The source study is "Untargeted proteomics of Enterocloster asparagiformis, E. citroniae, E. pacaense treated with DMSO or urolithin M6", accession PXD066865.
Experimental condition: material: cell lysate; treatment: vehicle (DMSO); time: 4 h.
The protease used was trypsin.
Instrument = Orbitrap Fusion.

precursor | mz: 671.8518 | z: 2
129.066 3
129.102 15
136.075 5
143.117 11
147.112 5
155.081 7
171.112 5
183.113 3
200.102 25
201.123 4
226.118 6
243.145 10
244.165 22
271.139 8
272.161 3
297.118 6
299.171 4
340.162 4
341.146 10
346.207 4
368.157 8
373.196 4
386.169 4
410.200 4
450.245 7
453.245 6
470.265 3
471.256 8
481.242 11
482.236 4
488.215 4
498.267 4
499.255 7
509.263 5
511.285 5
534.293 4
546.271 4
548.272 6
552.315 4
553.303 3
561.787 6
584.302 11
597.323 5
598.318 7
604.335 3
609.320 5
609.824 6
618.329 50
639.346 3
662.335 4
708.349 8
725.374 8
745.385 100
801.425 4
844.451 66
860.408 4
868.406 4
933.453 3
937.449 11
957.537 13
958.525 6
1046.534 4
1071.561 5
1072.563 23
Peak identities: y1+ +K = 147.112; y4+ +GAA = 346.207; y6+ +ST = 534.293; y8+ +PN = 745.385; y8++ = 373.196; y9+ +V = 844.451; y10+ +I = 957.537; y11+ +N[Deamidated] = 1072.563; b2+ +AG = 129.066; b3+ +A = 200.102; b4+ +A = 271.139; b5+ +N[Deamidated] = 386.169; b6+ +I = 499.255; b7+ +V = 598.318; y1-H2O+ = 129.102; y2-NH3+ = 201.123; y3-NH3+ = 272.161; y10-H2O++ = 470.265; b5-H2O+ = 368.157; b6-H2O+ = 481.242; a4+ = 243.145; a6+ = 471.256
Sequence: AGAAN[Deamidated]IVPNSTGAAK
Assignment confidence: 99%
Mods: deamidation on N5 | Formula: C56H95N17O21 | Calculated mass: 1341.6888 Da | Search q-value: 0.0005 | Neutral mass: 1341.689 Da | Residues whose order the peaks leave open: A1-G2, P8-N9, S10-T11, G12-A14